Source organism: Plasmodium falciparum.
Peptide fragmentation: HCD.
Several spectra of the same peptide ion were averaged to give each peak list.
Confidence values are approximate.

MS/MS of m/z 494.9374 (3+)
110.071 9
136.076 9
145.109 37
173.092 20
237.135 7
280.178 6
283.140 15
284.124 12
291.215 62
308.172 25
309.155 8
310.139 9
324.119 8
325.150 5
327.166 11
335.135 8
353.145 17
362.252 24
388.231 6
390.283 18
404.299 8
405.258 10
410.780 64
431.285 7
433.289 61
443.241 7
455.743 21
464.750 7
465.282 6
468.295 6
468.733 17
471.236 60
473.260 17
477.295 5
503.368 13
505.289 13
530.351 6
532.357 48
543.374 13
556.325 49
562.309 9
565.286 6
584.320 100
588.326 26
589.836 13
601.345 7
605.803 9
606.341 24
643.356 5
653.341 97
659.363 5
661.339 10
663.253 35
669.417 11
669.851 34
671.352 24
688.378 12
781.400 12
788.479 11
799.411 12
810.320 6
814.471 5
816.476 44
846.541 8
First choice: [iTRAQ4plex]-C[Carbamidomethyl]NEDFLLRK[iTRAQ4plex] (prob. 99%)
Explained intensity: 18%; Bonds covered: 5 of 8; Residues whose order the peaks leave open: N2-E3, L6-R8
Fragment annotation: 291.215 is y(1); 410.780 is y(5)^2; 468.295 is y(6)^2; 589.836 is y(8)^2; 663.253 is b(4); 810.320 is b(5); 543.374 is y(3)-17; 145.109 is cleaved tag